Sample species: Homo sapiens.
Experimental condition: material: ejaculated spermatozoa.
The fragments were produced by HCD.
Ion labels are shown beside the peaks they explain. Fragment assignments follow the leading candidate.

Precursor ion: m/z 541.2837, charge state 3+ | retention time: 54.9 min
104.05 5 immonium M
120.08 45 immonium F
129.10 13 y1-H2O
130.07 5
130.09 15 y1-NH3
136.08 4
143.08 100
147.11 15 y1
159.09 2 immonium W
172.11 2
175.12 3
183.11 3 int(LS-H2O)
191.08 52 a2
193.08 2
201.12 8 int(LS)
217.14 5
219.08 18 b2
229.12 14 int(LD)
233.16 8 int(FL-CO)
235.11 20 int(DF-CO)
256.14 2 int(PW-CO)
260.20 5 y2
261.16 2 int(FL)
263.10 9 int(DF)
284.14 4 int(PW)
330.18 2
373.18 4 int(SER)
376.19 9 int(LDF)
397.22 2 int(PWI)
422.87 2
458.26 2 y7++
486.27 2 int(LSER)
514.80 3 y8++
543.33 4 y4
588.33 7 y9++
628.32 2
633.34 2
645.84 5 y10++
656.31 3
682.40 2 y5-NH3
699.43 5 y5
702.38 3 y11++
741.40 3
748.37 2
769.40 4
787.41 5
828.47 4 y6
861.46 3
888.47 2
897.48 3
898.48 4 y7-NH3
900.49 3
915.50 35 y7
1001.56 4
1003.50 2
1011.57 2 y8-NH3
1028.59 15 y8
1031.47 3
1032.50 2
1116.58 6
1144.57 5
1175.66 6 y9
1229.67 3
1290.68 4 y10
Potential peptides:
1. SMLDFLSERPWIK - 99%
PTMs: none; Elemental formula: C75H116N18O20S; Calculated monoisotopic mass: 1620.8334 Da; Matched intensity: 66%; Protein: Adipocyte plasma membrane-associated protein (APMAP, Q9HDC9); Position in protein: 330-342; Taxon: Homo sapiens